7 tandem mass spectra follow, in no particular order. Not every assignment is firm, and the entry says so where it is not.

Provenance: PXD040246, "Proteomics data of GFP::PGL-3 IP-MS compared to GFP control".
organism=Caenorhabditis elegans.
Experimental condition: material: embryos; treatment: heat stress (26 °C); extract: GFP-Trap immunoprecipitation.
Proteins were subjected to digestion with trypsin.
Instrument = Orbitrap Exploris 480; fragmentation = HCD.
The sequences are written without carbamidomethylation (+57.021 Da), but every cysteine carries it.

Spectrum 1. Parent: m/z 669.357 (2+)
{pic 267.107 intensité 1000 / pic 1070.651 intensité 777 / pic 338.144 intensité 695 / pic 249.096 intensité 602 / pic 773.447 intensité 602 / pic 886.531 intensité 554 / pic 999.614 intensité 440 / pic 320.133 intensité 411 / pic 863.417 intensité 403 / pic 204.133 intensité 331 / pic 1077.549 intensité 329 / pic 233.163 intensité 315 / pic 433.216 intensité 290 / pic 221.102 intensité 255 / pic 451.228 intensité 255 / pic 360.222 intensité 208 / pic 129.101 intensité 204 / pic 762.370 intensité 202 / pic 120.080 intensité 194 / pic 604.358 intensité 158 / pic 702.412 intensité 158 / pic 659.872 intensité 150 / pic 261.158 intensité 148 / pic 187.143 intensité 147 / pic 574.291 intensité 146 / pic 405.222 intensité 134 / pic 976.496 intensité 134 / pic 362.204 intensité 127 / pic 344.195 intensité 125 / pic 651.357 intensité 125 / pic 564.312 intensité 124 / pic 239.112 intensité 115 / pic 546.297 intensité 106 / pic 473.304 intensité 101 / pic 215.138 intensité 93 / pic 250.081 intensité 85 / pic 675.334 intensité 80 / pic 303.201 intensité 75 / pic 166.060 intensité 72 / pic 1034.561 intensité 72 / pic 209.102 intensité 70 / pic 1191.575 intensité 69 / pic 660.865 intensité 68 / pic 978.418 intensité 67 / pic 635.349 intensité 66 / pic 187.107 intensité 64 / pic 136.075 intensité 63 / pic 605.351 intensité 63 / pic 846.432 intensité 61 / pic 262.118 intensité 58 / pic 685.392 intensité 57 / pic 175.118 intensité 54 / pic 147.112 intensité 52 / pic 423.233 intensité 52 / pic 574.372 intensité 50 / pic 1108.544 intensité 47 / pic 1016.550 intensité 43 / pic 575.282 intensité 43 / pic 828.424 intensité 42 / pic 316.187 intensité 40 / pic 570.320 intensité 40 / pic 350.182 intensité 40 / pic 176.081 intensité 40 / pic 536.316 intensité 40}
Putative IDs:
1) FITITSTPASSGR (confident, 99%)
Labelled peaks: 120.080 [imm(F)] | 175.118 [y1] | 233.163 [a2] | 261.158 [b2] | 344.195 [b3-H2O] | 362.204 [b3] | 574.291 [y6] | 675.334 [y7] | 762.370 [y8] | 863.417 [y9] | 976.496 [y10] | 1077.549 [y11]

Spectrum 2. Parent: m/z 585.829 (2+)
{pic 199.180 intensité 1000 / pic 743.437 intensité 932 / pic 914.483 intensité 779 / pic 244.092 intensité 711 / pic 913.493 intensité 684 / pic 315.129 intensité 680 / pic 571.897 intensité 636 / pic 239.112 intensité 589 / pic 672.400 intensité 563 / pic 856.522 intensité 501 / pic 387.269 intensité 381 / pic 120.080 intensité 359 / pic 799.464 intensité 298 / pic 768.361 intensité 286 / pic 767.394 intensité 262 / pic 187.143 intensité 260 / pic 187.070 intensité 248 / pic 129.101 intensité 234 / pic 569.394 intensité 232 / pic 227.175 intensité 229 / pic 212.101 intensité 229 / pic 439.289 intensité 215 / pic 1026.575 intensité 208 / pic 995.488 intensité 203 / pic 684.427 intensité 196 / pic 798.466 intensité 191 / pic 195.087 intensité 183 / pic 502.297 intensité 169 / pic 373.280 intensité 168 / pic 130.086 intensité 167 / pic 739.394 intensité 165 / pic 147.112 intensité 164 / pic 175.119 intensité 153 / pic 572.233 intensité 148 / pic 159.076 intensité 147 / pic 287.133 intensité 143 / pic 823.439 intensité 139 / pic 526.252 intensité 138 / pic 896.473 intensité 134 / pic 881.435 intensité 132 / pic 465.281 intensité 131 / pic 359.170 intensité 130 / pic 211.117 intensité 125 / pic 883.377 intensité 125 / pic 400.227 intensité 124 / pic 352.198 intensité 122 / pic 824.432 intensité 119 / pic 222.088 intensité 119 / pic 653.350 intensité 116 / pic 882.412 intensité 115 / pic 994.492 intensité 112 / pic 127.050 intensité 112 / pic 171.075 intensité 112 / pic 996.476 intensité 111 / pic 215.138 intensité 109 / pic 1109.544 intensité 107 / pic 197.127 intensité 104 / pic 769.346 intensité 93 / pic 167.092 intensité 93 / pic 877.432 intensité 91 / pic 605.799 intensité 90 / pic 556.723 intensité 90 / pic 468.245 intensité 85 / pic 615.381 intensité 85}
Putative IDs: unidentified

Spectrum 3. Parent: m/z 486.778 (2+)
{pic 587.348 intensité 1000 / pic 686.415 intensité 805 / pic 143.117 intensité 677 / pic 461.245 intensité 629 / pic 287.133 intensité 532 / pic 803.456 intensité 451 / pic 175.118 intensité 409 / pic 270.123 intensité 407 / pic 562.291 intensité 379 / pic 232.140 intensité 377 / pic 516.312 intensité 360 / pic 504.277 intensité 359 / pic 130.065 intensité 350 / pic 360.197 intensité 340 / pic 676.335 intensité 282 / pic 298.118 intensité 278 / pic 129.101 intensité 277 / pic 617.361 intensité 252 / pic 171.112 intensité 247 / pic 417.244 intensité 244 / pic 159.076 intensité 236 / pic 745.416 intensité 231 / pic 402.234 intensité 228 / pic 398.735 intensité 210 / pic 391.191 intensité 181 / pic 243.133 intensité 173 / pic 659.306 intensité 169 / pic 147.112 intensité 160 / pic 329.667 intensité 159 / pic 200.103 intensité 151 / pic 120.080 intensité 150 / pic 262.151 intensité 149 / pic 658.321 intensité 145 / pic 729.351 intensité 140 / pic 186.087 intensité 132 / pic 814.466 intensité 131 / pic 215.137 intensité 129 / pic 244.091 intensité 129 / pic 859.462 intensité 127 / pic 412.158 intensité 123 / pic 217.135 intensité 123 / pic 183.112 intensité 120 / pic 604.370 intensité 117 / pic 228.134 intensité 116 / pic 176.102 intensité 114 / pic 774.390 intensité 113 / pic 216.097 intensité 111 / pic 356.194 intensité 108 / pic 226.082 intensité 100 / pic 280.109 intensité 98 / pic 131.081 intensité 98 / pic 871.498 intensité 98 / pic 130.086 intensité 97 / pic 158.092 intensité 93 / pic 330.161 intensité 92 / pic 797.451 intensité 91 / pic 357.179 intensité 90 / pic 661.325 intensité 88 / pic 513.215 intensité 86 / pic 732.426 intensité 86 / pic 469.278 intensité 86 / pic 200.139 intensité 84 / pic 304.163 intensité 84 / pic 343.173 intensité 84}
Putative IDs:
1) TGQVAVLER (confident, 99%)
Labelled peaks: 131.081 [a2] | 158.092 [y1-NH3] | 159.076 [b2] | 175.118 [y1] | 287.133 [b3] | 304.163 [y2] | 356.194 [int(GQVA)] | 398.735 [y7-H2O^2] | 417.244 [y3] | 516.312 [y4] | 587.348 [y5] | 686.415 [y6] | 797.451 [y7-NH3] | 871.498 [y8]

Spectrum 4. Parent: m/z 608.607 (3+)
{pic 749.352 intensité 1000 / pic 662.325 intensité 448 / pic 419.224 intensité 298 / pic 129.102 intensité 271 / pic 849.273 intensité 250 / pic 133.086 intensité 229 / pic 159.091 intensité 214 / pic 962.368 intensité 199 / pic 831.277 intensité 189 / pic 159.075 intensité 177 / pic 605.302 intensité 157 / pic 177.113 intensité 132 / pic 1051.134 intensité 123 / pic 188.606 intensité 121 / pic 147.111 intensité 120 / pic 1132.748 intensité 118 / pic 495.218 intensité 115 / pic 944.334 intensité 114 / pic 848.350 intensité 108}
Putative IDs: not identified

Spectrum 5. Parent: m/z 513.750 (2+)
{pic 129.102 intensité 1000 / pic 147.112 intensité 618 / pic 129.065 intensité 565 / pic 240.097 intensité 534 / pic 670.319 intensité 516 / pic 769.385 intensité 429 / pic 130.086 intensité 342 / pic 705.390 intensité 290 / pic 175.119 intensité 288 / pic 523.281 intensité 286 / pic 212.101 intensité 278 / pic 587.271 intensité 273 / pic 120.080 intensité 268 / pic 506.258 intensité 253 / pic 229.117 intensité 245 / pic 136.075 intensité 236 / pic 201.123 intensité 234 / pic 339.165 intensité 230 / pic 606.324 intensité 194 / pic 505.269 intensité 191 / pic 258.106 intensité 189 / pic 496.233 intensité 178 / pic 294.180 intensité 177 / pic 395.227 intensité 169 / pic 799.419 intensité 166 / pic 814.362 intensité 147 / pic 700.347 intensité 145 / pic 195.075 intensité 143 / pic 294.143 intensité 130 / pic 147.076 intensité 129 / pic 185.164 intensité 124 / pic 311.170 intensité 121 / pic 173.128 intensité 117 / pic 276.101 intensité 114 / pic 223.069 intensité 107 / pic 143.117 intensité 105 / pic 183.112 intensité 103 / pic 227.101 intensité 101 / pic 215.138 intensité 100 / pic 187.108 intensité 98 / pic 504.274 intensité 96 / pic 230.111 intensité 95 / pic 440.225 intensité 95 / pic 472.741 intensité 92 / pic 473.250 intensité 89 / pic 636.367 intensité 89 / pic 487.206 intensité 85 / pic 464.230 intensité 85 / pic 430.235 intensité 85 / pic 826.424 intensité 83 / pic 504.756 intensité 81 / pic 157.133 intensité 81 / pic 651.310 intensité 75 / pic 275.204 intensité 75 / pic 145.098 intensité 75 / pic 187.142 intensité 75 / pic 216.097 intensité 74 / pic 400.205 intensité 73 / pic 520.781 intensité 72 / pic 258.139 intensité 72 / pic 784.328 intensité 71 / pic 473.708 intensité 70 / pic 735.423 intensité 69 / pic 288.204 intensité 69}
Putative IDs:
1) EQVM(+15.99)QTFK (confident, 99%)
Labelled peaks: 120.080 [imm(F)] | 129.102 [y1-H2O] | 130.086 [y1-NH3] | 147.112 [y1] | 230.111 [a2] | 240.097 [b2-H2O] | 258.106 [b2] | 294.180 [y2] | 339.165 [b3-H2O] | 395.227 [y3] | 440.225 [y7-H2O^2] | 505.269 [y4-H2O] | 506.258 [y4-NH3] | 523.281 [y4] | 606.324 [y5-CH4SO] | 670.319 [y5] | 705.390 [y6-CH4SO] | 769.385 [y6]

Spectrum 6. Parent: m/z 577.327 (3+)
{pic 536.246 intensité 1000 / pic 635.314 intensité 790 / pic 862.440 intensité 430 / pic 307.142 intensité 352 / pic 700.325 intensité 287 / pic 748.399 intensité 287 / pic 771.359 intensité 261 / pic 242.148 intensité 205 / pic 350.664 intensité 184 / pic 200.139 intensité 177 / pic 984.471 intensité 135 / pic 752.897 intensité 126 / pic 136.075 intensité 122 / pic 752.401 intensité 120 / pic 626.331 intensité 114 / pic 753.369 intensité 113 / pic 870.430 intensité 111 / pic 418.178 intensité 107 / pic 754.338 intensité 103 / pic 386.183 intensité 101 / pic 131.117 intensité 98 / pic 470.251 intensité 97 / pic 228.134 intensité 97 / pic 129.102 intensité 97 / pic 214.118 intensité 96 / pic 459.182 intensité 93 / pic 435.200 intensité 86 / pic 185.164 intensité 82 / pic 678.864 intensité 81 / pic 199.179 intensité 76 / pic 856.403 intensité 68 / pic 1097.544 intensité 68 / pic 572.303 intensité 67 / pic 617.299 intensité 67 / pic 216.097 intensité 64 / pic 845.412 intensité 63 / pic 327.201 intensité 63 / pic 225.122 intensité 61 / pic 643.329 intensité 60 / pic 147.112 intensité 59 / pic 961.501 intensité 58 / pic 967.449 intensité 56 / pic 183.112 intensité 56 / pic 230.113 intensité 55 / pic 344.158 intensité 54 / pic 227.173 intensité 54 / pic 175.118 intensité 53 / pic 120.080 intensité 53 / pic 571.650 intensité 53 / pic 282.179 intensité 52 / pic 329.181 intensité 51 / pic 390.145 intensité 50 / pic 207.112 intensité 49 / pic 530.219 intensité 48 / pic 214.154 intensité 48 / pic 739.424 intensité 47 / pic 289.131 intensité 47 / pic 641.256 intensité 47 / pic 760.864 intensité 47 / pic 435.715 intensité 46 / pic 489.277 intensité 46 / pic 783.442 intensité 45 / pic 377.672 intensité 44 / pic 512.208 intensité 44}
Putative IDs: no peptide assigned

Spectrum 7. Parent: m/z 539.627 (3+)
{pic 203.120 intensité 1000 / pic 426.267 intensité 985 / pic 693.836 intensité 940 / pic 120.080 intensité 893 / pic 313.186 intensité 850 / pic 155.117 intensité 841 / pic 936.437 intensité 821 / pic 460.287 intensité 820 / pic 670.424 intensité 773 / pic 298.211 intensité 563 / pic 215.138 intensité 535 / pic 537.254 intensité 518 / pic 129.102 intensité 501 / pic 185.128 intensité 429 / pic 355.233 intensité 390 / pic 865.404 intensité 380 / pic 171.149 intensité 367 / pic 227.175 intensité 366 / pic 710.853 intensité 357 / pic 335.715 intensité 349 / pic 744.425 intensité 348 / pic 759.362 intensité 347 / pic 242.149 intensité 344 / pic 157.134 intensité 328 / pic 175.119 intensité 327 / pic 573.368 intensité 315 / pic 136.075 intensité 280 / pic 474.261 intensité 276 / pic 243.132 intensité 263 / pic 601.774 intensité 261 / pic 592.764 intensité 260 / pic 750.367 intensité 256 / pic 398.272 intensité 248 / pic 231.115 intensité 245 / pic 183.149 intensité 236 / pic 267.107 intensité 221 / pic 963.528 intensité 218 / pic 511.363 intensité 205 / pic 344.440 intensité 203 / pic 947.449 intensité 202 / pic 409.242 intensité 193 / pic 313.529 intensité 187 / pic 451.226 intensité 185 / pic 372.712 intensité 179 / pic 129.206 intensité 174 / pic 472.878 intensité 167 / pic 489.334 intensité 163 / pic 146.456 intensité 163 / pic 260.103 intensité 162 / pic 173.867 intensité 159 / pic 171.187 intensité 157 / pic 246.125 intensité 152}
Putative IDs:
1) LENEKEGFPITAIR (probable, 90%)
Labelled peaks: 120.080 [imm(F)] | 175.119 [y1] | 215.138 [a2] | 243.132 [b2] | 335.715 [y6^2] | 409.242 [y7^2] | 460.287 [y4] | 573.368 [y5] | 670.424 [y6] | 947.449 [b8]